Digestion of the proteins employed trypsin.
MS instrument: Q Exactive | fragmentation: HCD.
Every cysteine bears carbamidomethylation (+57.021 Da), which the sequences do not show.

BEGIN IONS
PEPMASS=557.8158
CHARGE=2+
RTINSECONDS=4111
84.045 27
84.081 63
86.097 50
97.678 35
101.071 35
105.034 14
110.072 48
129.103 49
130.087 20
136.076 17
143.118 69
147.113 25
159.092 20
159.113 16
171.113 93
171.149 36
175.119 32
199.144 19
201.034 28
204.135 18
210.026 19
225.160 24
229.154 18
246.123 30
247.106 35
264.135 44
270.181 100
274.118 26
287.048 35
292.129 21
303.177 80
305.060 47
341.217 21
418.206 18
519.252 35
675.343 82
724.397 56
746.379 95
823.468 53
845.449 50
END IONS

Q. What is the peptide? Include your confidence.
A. GIVVAGVTN[+0.9840]GAR
Match probability: 99%
Close rivals: nothing close

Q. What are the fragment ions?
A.
175.12  y1
303.18  y3
418.21  y4
519.25  y5
675.34  y7
746.38  y8
845.45  y9
171.11  b2
270.18  b3
143.12  a2
171.15  int(VV-CO)
199.14  int(VV)
86.10  L/I immonium